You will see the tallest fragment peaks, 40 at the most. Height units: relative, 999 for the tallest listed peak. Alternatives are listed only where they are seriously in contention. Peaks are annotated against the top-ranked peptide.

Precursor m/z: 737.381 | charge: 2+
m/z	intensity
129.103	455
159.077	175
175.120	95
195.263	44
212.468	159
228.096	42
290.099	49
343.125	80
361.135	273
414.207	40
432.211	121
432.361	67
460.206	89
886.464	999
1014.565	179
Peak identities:
y1: 175.120
y8: 886.464
y9: 1014.565
b2: 159.077
b4: 361.135
b5: 460.206
b3-18: 228.096
b4-18: 343.125
a5: 432.211
internal-SSD: 290.099
Rank 1: ASSDVKPGDELTVR [90%]
Share of listed intensity explained: 73%; Bonds covered: 5 of 13; Species: Bacillus subtilis; Observed mass: 1472.747 Da; Stretches of unproven order: A1-S2, S3-D4, P7-V13

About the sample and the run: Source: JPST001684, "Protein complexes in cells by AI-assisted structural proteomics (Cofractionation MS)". Sampled organism(s): Bacillus subtilis subsp. subtilis str. 168. Experimental condition: strain: 168. Proteolysis: trypsin. Tandem mass spectra were obtained on Q Exactive.